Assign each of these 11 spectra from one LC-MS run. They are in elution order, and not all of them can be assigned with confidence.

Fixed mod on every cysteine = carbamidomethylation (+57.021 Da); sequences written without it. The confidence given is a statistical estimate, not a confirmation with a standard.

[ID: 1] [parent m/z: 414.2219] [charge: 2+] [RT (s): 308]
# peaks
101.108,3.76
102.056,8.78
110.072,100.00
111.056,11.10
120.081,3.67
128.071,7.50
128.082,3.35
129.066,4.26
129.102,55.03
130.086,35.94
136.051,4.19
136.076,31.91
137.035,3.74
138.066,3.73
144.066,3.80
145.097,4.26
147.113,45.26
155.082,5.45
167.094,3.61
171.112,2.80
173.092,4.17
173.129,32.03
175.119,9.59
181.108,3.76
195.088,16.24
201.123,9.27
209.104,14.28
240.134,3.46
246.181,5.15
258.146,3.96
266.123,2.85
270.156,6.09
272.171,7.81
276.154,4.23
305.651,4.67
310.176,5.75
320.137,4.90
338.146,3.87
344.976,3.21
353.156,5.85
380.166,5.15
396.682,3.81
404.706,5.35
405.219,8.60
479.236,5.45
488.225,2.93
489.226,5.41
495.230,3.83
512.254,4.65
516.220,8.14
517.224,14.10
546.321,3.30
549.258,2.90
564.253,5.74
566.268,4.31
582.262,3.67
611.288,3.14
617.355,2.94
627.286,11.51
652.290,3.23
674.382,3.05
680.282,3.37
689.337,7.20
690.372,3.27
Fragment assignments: nothing assigned
Best candidate: unidentified

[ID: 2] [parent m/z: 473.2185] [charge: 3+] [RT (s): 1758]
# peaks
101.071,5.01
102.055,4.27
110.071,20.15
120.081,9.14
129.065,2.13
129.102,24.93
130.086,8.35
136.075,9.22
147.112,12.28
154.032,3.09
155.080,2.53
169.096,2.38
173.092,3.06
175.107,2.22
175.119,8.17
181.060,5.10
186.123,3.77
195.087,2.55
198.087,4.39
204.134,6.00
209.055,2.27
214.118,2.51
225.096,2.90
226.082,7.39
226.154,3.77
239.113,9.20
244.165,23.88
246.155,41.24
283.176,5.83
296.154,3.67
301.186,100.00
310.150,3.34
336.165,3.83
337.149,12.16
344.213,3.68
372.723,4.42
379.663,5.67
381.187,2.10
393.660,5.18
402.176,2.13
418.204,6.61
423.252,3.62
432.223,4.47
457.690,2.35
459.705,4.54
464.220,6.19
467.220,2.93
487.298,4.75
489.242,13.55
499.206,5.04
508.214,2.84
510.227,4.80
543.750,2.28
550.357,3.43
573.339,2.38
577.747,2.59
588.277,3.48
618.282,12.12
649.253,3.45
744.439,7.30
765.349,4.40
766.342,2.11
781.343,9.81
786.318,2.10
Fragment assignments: [(175.119, "y1"), (246.155, "y2"), (418.204, "y4"), (489.242, "y5"), (618.282, "y6"), (765.349, "y7"), (459.705, "y8²⁺"), (510.227, "y9²⁺"), (588.277, "y11²⁺"), (225.096, "b2-H2O"), (226.082, "b2-NH3"), (381.187, "b4-H2O"), (577.747, "b11-H2O²⁺"), (101.071, "a1"), (467.220, "parent-H2O³⁺"), (402.176, "internal-TH[Oxidation]F"), (102.055, "imm E"), (110.071, "imm H"), (120.081, "imm F")]
Best candidate: QNGVTH[Oxidation]FEAGDAR
Match confidence: 75%

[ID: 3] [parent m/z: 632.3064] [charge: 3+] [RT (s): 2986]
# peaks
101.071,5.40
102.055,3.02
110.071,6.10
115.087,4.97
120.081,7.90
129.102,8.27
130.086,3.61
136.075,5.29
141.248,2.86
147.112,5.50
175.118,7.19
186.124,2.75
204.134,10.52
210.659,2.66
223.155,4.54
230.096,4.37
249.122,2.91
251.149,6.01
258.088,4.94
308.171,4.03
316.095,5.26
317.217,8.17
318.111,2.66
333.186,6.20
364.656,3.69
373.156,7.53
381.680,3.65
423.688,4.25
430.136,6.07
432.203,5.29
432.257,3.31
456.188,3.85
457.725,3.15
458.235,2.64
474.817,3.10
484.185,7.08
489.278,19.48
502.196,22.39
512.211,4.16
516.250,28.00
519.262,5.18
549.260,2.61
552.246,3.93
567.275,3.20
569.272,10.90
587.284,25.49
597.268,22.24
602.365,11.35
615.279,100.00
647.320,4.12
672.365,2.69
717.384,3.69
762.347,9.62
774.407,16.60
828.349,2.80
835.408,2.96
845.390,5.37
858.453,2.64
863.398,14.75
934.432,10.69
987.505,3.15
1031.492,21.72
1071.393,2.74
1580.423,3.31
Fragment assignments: [(175.118, "y1"), (333.186, "y3"), (432.257, "y4"), (489.278, "y5"), (602.365, "y6"), (717.384, "y7"), (774.407, "y8"), (934.432, "y9"), (1031.492, "y10"), (516.250, "y10²⁺"), (251.149, "b2"), (308.171, "b3"), (519.262, "b5"), (647.320, "b6"), (762.347, "b7"), (381.680, "b7²⁺"), (863.398, "b8"), (432.203, "b8²⁺"), (615.279, "y12-H2O²⁺"), (845.390, "b8-H2O"), (423.688, "b8-NH3²⁺"), (223.155, "a2"), (835.408, "a8"), (230.096, "internal-PC-CO"), (258.088, "internal-PC"), (430.136, "internal-PCGD"), (101.071, "imm Q"), (110.071, "imm H")]
Best candidate: HIGPNQDTPCGDIGVGTR as its M+1 isotope
Match confidence: 90%

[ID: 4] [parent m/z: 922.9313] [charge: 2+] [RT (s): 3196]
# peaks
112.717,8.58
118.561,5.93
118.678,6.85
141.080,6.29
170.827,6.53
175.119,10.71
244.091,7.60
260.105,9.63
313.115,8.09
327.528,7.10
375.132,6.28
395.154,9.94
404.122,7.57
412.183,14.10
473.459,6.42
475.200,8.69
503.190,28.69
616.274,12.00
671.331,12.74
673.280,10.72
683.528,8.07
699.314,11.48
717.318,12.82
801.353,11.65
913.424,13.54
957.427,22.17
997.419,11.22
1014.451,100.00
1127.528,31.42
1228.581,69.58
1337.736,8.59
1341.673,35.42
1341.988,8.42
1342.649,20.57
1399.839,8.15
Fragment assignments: [(175.119, "y1"), (673.280, "y5"), (957.427, "y8"), (1014.451, "y9"), (1127.528, "y10"), (1228.581, "y11"), (1341.673, "y12"), (671.331, "y12²⁺"), (244.091, "b3"), (404.122, "b4"), (503.190, "b5"), (616.274, "b6"), (717.318, "b7"), (997.419, "y9-NH3"), (699.314, "b7-H2O"), (913.424, "parent-H2O²⁺"), (260.105, "internal-CV"), (375.132, "internal-DCV")]
Best candidate: GADCVITIGGVQSNHCR as its M+1 isotope
Match confidence: 99%

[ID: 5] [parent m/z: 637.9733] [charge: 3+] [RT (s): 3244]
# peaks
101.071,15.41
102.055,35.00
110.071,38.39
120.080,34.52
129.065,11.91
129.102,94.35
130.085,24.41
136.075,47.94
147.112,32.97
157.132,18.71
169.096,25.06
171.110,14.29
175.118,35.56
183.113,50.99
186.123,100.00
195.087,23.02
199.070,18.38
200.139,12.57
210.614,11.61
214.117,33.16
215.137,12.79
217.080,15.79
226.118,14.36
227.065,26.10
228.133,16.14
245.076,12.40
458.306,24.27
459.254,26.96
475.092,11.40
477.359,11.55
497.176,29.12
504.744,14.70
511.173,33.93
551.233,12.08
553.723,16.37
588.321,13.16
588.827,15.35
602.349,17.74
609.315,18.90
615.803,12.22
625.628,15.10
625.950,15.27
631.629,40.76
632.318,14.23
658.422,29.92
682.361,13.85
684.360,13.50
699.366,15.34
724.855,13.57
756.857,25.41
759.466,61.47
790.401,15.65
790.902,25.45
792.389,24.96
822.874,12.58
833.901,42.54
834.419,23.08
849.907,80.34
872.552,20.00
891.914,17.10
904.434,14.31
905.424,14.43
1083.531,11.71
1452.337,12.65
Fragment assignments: [(175.118, "y1"), (458.306, "y4"), (658.422, "y6"), (759.466, "y7"), (872.552, "y8"), (602.349, "y11²⁺"), (682.361, "y12²⁺"), (790.401, "y14²⁺"), (245.076, "b2"), (227.065, "b2-H2O"), (511.173, "b9-H2O²⁺"), (102.055, "a1"), (217.080, "a2"), (631.629, "parent-H2O³⁺"), (110.071, "imm H"), (790.902, "y14²⁺+i")]
Best candidate: EDSSECHGHITSLAVLR as its M+1 isotope
Match confidence: 99%

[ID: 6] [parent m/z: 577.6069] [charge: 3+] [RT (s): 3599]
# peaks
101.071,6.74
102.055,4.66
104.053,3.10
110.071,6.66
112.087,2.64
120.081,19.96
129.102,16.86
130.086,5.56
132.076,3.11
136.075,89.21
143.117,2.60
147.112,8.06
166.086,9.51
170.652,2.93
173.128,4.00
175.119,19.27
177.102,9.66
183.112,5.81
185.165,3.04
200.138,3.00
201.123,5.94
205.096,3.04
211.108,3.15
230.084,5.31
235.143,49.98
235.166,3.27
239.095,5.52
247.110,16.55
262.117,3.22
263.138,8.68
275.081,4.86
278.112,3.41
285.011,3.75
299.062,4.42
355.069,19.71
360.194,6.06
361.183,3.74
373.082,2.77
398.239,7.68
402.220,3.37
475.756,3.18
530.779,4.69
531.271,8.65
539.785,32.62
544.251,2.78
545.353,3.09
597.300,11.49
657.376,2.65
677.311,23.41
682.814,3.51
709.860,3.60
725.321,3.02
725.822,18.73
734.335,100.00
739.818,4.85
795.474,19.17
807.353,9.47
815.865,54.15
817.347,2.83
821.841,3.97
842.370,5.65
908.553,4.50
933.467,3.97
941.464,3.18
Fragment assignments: [(175.119, "y1"), (545.353, "y4"), (402.220, "y6²⁺"), (475.756, "y7²⁺"), (539.785, "y8²⁺"), (597.300, "y9²⁺"), (677.311, "y10²⁺"), (734.335, "y11²⁺"), (815.865, "y12²⁺"), (263.138, "b2"), (933.467, "y7-NH3"), (530.779, "y8-H2O²⁺"), (531.271, "y8-NH3²⁺"), (725.321, "y11-H2O²⁺"), (725.822, "y11-NH3²⁺"), (807.353, "y12-NH3²⁺"), (235.143, "a2"), (275.081, "internal-NC"), (278.112, "internal-YN"), (101.071, "imm Q"), (102.055, "imm E"), (112.087, "imm R-NH3"), (120.081, "imm F"), (136.075, "imm Y")]
Best candidate: VYNCDQFEETLRR as its M+1 isotope
Match confidence: 99%
Taxon: Marchantia polymorpha

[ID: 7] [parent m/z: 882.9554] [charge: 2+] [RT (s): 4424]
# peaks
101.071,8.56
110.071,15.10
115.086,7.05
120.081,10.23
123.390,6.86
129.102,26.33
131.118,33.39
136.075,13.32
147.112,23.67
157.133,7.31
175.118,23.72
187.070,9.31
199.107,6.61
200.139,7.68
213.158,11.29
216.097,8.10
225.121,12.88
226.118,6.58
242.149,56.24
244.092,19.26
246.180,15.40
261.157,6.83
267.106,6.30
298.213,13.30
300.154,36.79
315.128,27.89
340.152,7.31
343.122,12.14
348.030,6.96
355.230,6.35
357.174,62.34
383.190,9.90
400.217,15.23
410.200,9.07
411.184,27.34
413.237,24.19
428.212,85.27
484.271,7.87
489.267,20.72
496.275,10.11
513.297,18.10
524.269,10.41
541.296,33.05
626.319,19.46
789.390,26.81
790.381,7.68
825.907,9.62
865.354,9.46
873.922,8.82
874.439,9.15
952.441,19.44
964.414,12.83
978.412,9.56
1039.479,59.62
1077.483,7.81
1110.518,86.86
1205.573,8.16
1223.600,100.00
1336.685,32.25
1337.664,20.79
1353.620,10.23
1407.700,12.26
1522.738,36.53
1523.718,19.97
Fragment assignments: [(147.112, "y1"), (246.180, "y2"), (489.267, "y4"), (626.319, "y5"), (789.390, "y6"), (952.441, "y7"), (1039.479, "y8"), (1110.518, "y9"), (1223.600, "y10"), (1336.685, "y11"), (1522.738, "y13"), (825.907, "y14²⁺"), (242.149, "b2"), (357.174, "b3"), (428.212, "b4"), (541.296, "b5"), (129.102, "y1-H2O"), (225.121, "b2-NH3"), (340.152, "b3-NH3"), (410.200, "b4-H2O"), (411.184, "b4-NH3"), (524.269, "b5-NH3"), (400.217, "a4"), (513.297, "a5"), (187.070, "internal-DA"), (216.097, "internal-QD-CO"), (244.092, "internal-QD"), (298.213, "internal-AIL"), (300.154, "internal-DAI"), (315.128, "internal-QDA"), (413.237, "internal-DAIL"), (101.071, "imm Q"), (110.071, "imm H"), (136.075, "imm Y")]
Best candidate: LQDAILASYYHNEVK as its M+1 isotope
Match confidence: 99%
Taxon: Marchantia polymorpha

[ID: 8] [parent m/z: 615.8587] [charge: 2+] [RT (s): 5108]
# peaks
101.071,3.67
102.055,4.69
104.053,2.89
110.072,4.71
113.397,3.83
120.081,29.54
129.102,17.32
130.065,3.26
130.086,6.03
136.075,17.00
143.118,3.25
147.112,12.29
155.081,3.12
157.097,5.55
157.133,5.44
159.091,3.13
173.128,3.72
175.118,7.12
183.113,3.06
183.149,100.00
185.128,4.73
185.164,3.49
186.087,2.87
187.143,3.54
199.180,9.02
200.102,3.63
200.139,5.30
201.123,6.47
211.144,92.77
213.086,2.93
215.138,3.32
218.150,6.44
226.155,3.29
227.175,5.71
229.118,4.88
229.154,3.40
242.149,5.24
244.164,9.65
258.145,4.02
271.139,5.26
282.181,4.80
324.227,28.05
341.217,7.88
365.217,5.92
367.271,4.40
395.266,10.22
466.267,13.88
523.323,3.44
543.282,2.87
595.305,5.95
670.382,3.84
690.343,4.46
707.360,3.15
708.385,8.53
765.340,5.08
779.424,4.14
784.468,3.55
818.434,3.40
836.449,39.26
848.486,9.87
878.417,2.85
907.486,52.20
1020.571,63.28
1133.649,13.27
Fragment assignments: [(147.112, "y1"), (218.150, "y2"), (365.217, "y3"), (466.267, "y4"), (595.305, "y5"), (708.385, "y6"), (779.424, "y7"), (836.449, "y8"), (907.486, "y9"), (1020.571, "y10"), (1133.649, "y11"), (211.144, "b2"), (324.227, "b3"), (395.266, "b4"), (523.323, "b6"), (129.102, "y1-H2O"), (130.086, "y1-NH3"), (200.139, "y2-H2O"), (201.123, "y2-NH3"), (818.434, "y8-H2O"), (848.486, "b9-H2O"), (183.149, "a2"), (367.271, "a4"), (157.133, "internal-LA-CO"), (185.128, "internal-LA"), (199.180, "internal-LL-CO"), (200.102, "internal-AGA"), (227.175, "internal-LL"), (242.149, "internal-LAG"), (102.055, "imm E"), (120.081, "imm F")]
Best candidate: PLLAGALETFAK
Match confidence: 99%
Taxon: Marchantia polymorpha

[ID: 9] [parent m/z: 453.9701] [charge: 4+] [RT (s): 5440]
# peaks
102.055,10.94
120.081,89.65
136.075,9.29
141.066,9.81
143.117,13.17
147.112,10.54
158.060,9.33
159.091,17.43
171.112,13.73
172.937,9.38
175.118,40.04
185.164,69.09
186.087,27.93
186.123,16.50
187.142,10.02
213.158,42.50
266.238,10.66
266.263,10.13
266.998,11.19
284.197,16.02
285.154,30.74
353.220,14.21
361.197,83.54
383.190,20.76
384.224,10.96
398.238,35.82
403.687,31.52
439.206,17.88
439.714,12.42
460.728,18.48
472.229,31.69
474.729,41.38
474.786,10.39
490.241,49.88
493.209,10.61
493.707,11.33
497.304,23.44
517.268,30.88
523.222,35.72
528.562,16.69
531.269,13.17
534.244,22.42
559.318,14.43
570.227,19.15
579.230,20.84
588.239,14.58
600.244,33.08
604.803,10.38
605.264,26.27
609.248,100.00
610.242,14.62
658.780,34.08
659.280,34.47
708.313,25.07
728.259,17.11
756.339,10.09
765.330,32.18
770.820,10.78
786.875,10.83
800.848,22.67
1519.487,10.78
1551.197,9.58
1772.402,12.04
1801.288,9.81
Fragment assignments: [(175.118, "y1"), (361.197, "y2"), (490.241, "y3"), (605.264, "y4"), (609.248, "y10²⁺"), (658.780, "y11²⁺"), (708.313, "y12²⁺"), (765.330, "y13²⁺"), (800.848, "y14²⁺"), (213.158, "b2"), (284.197, "b3"), (398.238, "b4"), (497.304, "b5"), (472.229, "y3-H2O"), (588.239, "y4-NH3"), (600.244, "y10-H2O²⁺"), (756.339, "y13-H2O²⁺"), (185.164, "a2"), (143.117, "internal-VA-CO"), (171.112, "internal-VA"), (186.087, "internal-AN"), (285.154, "internal-VAN"), (384.224, "internal-VANV"), (102.055, "imm E"), (120.081, "imm F"), (159.091, "imm W"), (659.280, "y11²⁺+i")]
Best candidate: IVANVVGDAALFDEWR + a calcium ion in place of two protons (+37.947 Da) (site open)
Match confidence: 90%

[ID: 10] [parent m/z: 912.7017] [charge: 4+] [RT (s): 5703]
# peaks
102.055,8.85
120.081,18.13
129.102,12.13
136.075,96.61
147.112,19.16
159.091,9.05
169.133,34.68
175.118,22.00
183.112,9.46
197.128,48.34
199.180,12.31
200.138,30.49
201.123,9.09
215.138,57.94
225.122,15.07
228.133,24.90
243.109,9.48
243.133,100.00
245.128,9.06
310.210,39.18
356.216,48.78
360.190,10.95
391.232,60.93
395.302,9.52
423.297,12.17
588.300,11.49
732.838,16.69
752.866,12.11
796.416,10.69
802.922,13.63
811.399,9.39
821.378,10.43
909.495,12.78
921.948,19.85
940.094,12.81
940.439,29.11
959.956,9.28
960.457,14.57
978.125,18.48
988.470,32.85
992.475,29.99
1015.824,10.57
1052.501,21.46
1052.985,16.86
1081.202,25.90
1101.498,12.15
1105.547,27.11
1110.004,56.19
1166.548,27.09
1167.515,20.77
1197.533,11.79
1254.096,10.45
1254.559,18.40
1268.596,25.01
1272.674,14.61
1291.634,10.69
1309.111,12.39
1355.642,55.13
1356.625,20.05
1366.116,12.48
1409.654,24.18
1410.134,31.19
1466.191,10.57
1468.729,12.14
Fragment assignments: [(147.112, "y1"), (391.232, "y3"), (821.378, "y6"), (752.866, "y12²⁺"), (959.956, "y16²⁺"), (988.470, "y17²⁺"), (1052.501, "y18²⁺"), (1110.004, "y19²⁺"), (1166.548, "y20²⁺"), (1309.111, "y23²⁺"), (1409.654, "y25²⁺"), (940.094, "y25³⁺"), (1466.191, "y26²⁺"), (243.133, "b2"), (129.102, "y1-H2O"), (1101.498, "y19-NH3²⁺"), (225.122, "b2-H2O"), (102.055, "a1"), (215.138, "a2"), (169.133, "internal-PV-CO"), (183.112, "internal-LS-H2O"), (197.128, "internal-PV"), (201.123, "internal-LS"), (228.133, "internal-GGL"), (243.109, "internal-QGG"), (245.128, "internal-PF"), (310.210, "internal-PVL"), (360.190, "internal-YPV"), (423.297, "internal-PVLL"), (120.081, "imm F"), (136.075, "imm Y"), (159.091, "imm W"), (960.457, "y16²⁺+i")]
Best candidate: ELYPVLLSNGN[Deamidated]LIDQGGLEDGRHYAVWEDPFK as its M+2 isotope
Match confidence: 50%
Not ruled out: ELYPVLLSN[Deamidated]GNLIDQGGLEDGRHYAVWEDPFK as its M+2 isotope [40%]
Taxon: Marchantia polymorpha

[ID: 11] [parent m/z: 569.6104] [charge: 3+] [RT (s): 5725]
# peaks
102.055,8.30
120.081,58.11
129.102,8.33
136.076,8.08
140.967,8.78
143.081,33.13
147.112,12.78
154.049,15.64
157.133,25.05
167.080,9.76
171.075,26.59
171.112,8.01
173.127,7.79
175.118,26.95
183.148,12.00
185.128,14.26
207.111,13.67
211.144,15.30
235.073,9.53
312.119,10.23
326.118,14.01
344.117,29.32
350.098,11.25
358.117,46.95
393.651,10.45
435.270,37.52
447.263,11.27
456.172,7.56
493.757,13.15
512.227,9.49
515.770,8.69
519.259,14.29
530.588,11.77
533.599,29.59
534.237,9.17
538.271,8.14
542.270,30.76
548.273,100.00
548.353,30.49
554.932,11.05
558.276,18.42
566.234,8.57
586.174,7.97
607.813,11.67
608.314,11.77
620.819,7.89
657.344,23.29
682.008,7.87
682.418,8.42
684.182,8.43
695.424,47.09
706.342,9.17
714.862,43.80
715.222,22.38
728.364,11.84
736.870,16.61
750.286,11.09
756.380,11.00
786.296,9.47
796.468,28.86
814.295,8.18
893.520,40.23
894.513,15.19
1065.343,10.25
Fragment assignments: [(175.118, "y1"), (435.270, "y3"), (548.353, "y4"), (695.424, "y5"), (796.468, "y6"), (893.520, "y7"), (447.263, "y7²⁺"), (736.870, "y12²⁺"), (235.073, "b2"), (350.098, "b3"), (715.222, "b6"), (814.295, "b7"), (620.819, "y10-H2O²⁺"), (728.364, "y12-NH3²⁺"), (171.075, "b2-CH4SO"), (786.296, "a7"), (548.273, "parent-CH4SO³⁺"), (120.081, "imm F")]
Best candidate: SM[Oxidation]DVVEVPTFLFIR with a calcium ion in place of two protons (+37.947 Da); the site is not settled
Match confidence: 90%

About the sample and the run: The sample material stems from Marchantia polymorpha. The study compares Marchantia polymorpha knock-down mutants of the FERONIA homolog (Mpfer-1) and the MARIS homolog (Mpmri-1) with wild-type Tak-1 and Tak-2 by transcriptomics and proteomics. It asks how these cell wall integrity components regulate defense and abscisic acid responses. Recorded for this sample: run type: fraction series; material: thallus with rhizoids; pooled conditions: Tak-1, Tak-2, Mpfer-1, Mpmri-1; extract: strong cation exchange fractionation; fraction: SCX fraction 8. Proteins were proteolysed with trypsin. Acquired on Q Exactive Plus with HCD.